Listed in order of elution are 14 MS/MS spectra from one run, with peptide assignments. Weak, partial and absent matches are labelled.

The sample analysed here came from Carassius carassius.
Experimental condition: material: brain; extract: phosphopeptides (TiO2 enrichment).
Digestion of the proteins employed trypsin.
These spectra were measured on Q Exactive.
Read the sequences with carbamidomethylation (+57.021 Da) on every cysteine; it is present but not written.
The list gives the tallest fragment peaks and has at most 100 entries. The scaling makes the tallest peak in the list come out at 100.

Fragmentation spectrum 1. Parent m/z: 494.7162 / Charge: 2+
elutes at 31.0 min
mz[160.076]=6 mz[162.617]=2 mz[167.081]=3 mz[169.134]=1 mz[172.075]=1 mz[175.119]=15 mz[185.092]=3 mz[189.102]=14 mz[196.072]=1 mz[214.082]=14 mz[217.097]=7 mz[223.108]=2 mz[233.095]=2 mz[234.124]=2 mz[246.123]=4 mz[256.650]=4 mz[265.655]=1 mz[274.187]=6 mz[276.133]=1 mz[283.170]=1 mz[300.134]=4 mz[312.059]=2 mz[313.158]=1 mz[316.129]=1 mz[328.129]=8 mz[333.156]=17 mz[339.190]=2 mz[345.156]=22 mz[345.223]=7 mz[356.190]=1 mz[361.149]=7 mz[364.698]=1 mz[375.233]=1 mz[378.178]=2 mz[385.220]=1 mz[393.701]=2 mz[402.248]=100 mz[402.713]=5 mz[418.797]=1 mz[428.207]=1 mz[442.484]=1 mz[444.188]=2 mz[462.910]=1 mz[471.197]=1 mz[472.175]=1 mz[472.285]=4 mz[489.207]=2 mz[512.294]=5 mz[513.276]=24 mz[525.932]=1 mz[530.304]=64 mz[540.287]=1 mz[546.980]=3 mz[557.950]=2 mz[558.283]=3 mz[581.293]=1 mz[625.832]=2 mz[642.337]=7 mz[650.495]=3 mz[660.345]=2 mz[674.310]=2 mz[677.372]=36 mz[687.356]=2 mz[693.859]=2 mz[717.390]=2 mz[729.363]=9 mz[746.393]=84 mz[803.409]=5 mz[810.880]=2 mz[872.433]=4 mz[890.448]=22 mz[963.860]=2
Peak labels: 175.119 (y1) | 214.082 (b3-H3PO4) | 265.655 (y5++) | 274.187 (y2) | 276.133 (int(FQ)) | 312.059 (b3) | 333.156 (int(FQG)) | 339.190 (y6++) | 345.223 (y3) | 356.190 (int(QGAV)) | 361.149 (b4-H3PO4) | 385.220 (y4-NH3) | 402.248 (y4) | 489.207 (b5-H3PO4) | 513.276 (y5-NH3) | 530.304 (y5) | 660.345 (y6-NH3) | 677.372 (y6) | 746.393 (y7-H3PO4) | 803.409 (y8-H3PO4)
What it could be:
* SGS[+79.9663]FQGAVR (0.85)
* S[+79.9663]GSFQGAVR (0.10)
Molecular formula: C38H62N13O16P | Monoisotopic mass: 987.4175 Da | Order taken from the database: S1-S3

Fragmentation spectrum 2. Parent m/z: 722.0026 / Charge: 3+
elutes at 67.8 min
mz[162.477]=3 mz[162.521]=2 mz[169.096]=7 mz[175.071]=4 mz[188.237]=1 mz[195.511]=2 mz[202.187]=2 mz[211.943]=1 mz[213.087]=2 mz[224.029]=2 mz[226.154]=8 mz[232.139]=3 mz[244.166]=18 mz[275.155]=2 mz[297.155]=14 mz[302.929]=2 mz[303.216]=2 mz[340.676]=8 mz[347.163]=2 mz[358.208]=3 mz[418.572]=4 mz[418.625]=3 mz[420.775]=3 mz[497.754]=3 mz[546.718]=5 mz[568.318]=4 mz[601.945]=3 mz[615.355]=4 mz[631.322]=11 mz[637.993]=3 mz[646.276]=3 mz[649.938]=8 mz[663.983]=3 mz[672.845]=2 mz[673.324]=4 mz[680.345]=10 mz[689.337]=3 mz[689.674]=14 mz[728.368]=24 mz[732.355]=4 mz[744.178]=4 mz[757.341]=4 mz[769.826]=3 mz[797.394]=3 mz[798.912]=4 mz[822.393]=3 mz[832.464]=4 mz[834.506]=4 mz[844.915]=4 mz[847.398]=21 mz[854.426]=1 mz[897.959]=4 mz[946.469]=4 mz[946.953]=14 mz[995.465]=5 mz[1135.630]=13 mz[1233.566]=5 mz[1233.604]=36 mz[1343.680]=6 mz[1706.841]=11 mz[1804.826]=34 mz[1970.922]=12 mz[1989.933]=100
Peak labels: 169.096 (int(PA)) | 175.071 (b2) | 226.154 (y2-H2O) | 244.166 (y2) | 297.155 (int(PAQ)) | 358.208 (y3) | 568.318 (y10-H3PO4++) | 631.322 (y5) | 663.983 (y17+++) | 673.324 (y11-NH3++) | 689.337 (precursor-H3PO4+++) | 728.368 (y6) | 732.355 (y12++) | 797.394 (y7-H3PO4) | 847.398 (y14++) | 897.959 (y16-H3PO4++) | 946.469 (y17-H3PO4++) | 946.953 (y16++) | 995.465 (y17++) | 1135.630 (y10-H3PO4) | 1233.604 (y10) | 1804.826 (y15-NH3) | 1989.933 (y17)
What it could be:
* SSPAQTETEPKLS[+79.9663]PSWNPK (0.99)
Molecular formula: C91H143N24O35P | Monoisotopic mass: 2162.9885 Da | Order taken from the database: A4-Q5, T6-E7, T8-E9, P10-S13, S15-W16, P18-K19

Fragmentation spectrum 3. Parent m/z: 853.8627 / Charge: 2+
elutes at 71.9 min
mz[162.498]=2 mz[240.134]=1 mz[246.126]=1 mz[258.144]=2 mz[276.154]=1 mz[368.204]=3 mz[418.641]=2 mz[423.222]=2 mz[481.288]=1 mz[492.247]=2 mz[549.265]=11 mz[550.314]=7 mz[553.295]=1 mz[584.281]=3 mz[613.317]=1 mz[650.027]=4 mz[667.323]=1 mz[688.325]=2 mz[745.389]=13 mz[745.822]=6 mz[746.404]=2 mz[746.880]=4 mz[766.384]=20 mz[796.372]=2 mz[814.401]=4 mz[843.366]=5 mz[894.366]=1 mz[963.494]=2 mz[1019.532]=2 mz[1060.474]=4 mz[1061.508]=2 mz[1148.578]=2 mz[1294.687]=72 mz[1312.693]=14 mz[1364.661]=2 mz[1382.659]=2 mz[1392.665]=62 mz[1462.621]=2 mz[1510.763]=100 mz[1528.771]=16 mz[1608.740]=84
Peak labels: 258.144 (y2-H2O) | 276.154 (y2) | 368.204 (int(PNR)) | 423.222 (y3) | 481.288 (int(PNRL)) | 492.247 (y4-H3PO4) | 549.265 (y5-H3PO4) | 584.281 (b5) | 745.389 (y7-H3PO4) | 745.822 (y12++) | 766.384 (b7-H3PO4) | 843.366 (y7) | 1019.532 (b10-H3PO4) | 1060.474 (b9) | 1392.665 (y12-H3PO4) | 1462.621 (b13-H3PO4)
What it could be:
* TDPNRLS[+79.9663]PVGS[+79.9663]FEK (0.98)
Molecular formula: C67H109N19O29P2 | Monoisotopic mass: 1705.7114 Da | Order taken from the database: T1-D2, P3-R5, L6-S7, P8-V9, G10-S11, E13-K14

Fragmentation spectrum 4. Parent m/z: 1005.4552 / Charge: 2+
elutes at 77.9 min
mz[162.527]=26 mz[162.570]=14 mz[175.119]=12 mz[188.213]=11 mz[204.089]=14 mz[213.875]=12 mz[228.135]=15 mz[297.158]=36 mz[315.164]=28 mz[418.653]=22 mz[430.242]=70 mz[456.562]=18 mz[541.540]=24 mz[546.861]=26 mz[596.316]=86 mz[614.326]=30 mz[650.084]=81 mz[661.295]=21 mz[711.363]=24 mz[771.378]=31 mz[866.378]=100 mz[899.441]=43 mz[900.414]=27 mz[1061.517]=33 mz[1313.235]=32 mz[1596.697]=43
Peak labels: 175.119 (y1) | 228.135 (b2) | 297.158 (b3-H2O) | 315.164 (b3) | 430.242 (y4) | 596.316 (y6-H2O) | 614.326 (y6) | 899.441 (y9)
What it could be:
* INSVSSQLS[+79.9663]DGPMPSPSAR (0.70)
* INSVSS[+79.9663]QLSDGPMPSPSAR (0.15)
* INSVS[+79.9663]SQLSDGPMPSPSAR (0.05)

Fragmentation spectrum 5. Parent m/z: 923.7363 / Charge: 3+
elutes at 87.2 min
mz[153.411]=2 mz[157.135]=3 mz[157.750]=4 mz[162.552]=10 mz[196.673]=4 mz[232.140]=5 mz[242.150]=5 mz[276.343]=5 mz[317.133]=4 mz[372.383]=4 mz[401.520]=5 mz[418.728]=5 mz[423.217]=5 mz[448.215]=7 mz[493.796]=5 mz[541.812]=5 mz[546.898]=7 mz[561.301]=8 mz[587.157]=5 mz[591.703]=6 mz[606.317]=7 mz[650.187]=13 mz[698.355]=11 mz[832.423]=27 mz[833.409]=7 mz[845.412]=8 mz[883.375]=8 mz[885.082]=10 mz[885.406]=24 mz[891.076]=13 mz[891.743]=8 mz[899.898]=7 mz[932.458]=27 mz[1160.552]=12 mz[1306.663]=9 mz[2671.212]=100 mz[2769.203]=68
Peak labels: 157.135 (a2) | 232.140 (y2) | 423.217 (y7++) | 448.215 (y4) | 561.301 (y5) | 698.355 (y6) | 845.412 (y7) | 891.076 (precursor-H3PO4+++) | 932.458 (y8) | 1160.552 (y10) | 2769.203 (precursor)
What it could be:
* LALQKS[+79.9663]TSEESSTS[+79.9663]EVSFHLSEGR (0.10)
* LALQKSTSEES[+79.9663]STS[+79.9663]EVSFHLSEGR (0.05)
* LALQKSTSEESS[+79.9663]TS[+79.9663]EVSFHLSEGR (0.05)
* LALQKSTS[+79.9663]EESSTS[+79.9663]EVSFHLSEGR (0.05)

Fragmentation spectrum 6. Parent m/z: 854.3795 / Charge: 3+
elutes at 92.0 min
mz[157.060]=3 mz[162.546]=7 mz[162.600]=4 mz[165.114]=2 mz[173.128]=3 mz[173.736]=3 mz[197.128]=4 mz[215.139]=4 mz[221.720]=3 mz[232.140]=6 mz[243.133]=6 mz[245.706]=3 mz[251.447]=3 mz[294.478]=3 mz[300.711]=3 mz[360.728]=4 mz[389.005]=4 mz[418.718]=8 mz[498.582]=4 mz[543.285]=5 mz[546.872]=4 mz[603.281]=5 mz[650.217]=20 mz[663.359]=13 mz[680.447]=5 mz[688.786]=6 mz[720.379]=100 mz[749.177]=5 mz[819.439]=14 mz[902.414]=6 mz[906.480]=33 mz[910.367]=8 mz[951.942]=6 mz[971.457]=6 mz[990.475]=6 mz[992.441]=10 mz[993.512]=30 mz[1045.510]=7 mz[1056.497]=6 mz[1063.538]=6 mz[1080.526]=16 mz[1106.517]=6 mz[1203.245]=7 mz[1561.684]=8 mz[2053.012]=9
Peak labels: 215.139 (a2) | 232.140 (y2) | 243.133 (b2) | 543.285 (b6) | 663.359 (y6) | 720.379 (y7) | 819.439 (y8) | 906.480 (y9) | 993.512 (y10)
What it could be:
* ELVGSGPGSGGGAGSS[+79.9663]GSSSSVGGNFIGR (0.25)
* ELVGSGPGSGGGAGS[+79.9663]SGSSSSVGGNFIGR (0.25)
* ELVGSGPGS[+79.9663]GGGAGSSGSSSSVGGNFIGR (0.15)
* ELVGSGPGSGGGAGSSGS[+79.9663]SSSVGGNFIGR (0.10)

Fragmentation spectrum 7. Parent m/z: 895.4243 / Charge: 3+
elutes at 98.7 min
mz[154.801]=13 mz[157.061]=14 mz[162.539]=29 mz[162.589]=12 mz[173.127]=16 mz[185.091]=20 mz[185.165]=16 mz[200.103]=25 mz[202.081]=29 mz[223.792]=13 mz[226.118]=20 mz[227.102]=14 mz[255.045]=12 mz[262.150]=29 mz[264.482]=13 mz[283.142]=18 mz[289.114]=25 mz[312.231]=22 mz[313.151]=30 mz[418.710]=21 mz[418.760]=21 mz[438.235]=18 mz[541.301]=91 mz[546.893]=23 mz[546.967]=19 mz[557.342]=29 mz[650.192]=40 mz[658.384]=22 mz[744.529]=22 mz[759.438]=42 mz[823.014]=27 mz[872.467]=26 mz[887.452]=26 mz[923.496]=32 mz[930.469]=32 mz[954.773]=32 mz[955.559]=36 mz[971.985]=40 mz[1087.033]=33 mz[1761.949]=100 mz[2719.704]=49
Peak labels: 202.081 (b2) | 283.142 (int(PAN)) | 289.114 (b3) | 313.151 (int(NTP)) | 557.342 (y5) | 658.384 (y6) | 759.438 (y7) | 930.469 (y17++) | 955.559 (y9) | 971.985 (y18-H3PO4++) | 1761.949 (y17-H3PO4)
What it could be:
* SNSLELT[+79.9663]PSNTPQLS[+79.9663]PVTTPANKK (0.60)
* SNSLELT[+79.9663]PSNT[+79.9663]PQLSPVTTPANKK (0.25)

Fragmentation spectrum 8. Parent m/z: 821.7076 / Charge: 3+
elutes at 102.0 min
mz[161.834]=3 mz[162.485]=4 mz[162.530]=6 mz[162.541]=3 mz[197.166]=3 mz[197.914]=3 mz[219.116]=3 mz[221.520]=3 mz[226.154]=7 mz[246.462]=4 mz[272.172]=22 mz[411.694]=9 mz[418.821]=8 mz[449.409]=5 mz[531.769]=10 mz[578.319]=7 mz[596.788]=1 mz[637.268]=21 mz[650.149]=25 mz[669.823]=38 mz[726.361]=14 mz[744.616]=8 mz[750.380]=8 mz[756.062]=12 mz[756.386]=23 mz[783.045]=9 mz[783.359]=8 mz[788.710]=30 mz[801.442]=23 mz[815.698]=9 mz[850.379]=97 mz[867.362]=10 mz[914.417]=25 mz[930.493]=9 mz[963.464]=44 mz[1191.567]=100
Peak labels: 272.172 (y2) | 531.769 (b9++) | 637.268 (y5) | 669.823 (b11++) | 726.361 (b12++) | 783.359 (y7-H3PO4) | 815.698 (precursor-H2O+++) | 850.379 (b7) | 963.464 (b8) | 1191.567 (b10)
What it could be:
* RNEESPHIVEFLMEDPST[+79.9663]PR (0.70)
* RNEESPHIVEFLMEDPS[+79.9663]TPR (0.20)

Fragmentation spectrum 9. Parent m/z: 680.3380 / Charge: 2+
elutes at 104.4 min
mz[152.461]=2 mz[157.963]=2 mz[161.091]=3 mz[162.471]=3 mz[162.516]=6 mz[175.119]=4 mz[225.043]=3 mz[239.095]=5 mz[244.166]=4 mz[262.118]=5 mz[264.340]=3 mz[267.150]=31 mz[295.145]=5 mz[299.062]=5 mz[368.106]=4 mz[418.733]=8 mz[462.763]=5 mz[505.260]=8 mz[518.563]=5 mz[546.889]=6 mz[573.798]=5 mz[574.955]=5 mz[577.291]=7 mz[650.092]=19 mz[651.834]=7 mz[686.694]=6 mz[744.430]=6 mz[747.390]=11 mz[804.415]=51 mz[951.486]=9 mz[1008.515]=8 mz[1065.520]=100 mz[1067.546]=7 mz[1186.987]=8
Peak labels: 175.119 (y1) | 262.118 (int(FGG)) | 267.150 (a2) | 295.145 (b2) | 577.291 (y5) | 747.390 (y7) | 804.415 (y8) | 951.486 (y9) | 1008.515 (y10) | 1065.520 (y11)
What it could be:
* FFGGFGGLTETAR (0.99)
Molecular formula: C63H90N16O18 | Monoisotopic mass: 1358.6619 Da | Order taken from the database: G7-L8, T9-A12

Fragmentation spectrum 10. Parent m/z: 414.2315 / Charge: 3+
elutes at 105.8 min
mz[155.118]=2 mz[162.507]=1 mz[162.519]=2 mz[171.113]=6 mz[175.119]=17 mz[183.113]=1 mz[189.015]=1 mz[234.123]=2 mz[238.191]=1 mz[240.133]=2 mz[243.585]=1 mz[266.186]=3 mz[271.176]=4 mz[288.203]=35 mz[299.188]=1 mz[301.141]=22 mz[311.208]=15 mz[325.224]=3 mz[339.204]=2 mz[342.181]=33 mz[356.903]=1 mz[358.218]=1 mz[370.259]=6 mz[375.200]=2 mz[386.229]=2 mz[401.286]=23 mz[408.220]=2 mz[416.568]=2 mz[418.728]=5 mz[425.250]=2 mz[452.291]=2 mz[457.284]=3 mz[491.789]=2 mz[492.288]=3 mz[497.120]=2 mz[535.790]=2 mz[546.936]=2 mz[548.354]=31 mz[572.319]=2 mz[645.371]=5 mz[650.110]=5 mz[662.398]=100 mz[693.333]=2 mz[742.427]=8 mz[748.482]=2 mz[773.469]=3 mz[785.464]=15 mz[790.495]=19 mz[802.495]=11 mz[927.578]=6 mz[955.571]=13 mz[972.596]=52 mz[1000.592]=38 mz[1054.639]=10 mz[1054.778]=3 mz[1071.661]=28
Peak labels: 171.113 (b2) | 175.119 (y1) | 240.133 (b3-H3PO4) | 271.176 (y2-NH3) | 288.203 (y2) | 375.200 (int(NFI)) | 401.286 (y3) | 452.291 (y7++) | 535.790 (y8++) | 548.354 (y4) | 645.371 (y5-NH3) | 662.398 (y5) | 693.333 (b6) | 742.427 (b7-H3PO4) | 773.469 (y6-NH3) | 790.495 (y6) | 972.596 (y8-H3PO4) | 1071.661 (y9-H3PO4)
What it could be:
* AVS[+79.9663]LKNFILR (0.99)
Molecular formula: C54H94N15O16P | Monoisotopic mass: 1239.6741 Da | Order taken from the database: A1-V2

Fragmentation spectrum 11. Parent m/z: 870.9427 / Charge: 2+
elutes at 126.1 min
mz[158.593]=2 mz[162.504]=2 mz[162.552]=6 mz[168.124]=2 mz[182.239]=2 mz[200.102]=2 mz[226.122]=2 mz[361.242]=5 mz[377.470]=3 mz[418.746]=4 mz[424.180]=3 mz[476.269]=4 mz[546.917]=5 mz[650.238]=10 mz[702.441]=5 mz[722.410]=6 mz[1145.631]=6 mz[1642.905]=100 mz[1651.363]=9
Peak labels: 200.102 (b2) | 361.242 (y3) | 476.269 (y4) | 702.441 (y6) | 722.410 (y13-H3PO4++) | 1145.631 (y10)
What it could be:
* AQS[+79.9663]KTTLNDLLDTLK (0.60)
* AQSKT[+79.9663]TLNDLLDTLK (0.25)

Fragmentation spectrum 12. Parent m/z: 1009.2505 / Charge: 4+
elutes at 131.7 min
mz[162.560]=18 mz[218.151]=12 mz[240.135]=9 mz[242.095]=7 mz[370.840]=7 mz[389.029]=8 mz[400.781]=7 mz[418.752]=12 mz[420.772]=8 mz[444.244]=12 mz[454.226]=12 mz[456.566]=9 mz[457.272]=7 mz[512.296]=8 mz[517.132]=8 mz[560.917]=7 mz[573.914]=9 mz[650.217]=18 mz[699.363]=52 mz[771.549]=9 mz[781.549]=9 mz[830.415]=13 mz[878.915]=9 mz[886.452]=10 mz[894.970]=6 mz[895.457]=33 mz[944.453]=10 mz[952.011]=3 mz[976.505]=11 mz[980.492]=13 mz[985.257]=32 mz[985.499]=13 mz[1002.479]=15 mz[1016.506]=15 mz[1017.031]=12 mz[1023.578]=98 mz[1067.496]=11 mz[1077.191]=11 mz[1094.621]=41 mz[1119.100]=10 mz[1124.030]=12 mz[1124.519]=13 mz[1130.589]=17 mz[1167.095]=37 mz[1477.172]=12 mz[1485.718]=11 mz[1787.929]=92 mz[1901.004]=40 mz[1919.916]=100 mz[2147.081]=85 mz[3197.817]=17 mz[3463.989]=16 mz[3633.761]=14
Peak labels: 218.151 (y2) | 240.135 (b2) | 444.244 (y4) | 454.226 (b4) | 512.296 (y10++) | 699.363 (y7) | 878.915 (b16-H2O++) | 895.457 (b17-H3PO4++) | 944.453 (b17++) | 1016.506 (y20++) | 1023.578 (y10) | 1067.496 (b19++) | 1094.621 (y11) | 1124.030 (b20++) | 1130.589 (y22++) | 1787.929 (y18) | 1901.004 (y19) | 2147.081 (y21)
What it could be:
* [-17.0265]-QKDVKPKPTSIDDS[+79.9663]TALDMLSSDFSAVAPVKPSAPEAK (0.30)
* [-17.0265]-QKDVKPKPTS[+79.9663]IDDSTALDMLSSDFSAVAPVKPSAPEAK (0.30)
* [-17.0265]-QKDVKPKPT[+79.9663]SIDDSTALDMLSSDFSAVAPVKPSAPEAK (0.15)
* [-17.0265]-QKDVKPKPTSIDDST[+79.9663]ALDMLSSDFSAVAPVKPSAPEAK (0.10)

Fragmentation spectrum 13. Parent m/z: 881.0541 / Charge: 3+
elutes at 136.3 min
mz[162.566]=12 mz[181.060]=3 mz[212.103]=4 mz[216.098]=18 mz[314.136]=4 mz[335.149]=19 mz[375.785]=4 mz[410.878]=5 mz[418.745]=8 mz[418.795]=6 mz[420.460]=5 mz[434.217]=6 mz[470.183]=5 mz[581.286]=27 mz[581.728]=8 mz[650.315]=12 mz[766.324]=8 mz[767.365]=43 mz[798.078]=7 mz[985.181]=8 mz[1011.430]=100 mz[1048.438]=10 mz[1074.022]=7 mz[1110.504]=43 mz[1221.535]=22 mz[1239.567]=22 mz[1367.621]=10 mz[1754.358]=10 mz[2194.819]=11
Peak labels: 216.098 (b2) | 335.149 (y2) | 434.217 (y3) | 581.286 (y4) | 581.728 (b10++) | 766.324 (b13++) | 767.365 (y5) | 1011.430 (y7) | 1110.504 (y8) | 1221.535 (y9-NH3)
What it could be:
* SQLEGHS[+79.9663]TQNLQQVEDWFVCR (0.55)
* SQLEGHST[+79.9663]QNLQQVEDWFVCR (0.30)

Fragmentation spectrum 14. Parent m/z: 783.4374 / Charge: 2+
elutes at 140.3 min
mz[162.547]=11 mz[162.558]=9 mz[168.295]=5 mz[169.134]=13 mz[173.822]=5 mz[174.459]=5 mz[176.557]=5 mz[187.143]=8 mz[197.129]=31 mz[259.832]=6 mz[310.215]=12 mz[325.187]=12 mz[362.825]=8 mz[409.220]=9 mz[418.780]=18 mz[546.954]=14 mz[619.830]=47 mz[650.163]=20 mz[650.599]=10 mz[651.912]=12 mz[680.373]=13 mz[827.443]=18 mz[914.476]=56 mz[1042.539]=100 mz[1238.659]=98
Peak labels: 187.143 (a2) | 197.129 (b2-H2O) | 310.215 (b3-H2O) | 325.187 (int(PVQ)) | 409.220 (y3) | 619.830 (y11++) | 680.373 (y6) | 827.443 (y7) | 914.476 (y8) | 1042.539 (y9) | 1238.659 (y11)
What it could be:
* ITLPVQSFSALSFR (0.90)
Molecular formula: C73H116N18O20 | Monoisotopic mass: 1564.8613 Da | Order taken from the database: I1-L3, P4-V5, S9-L11, S12-R14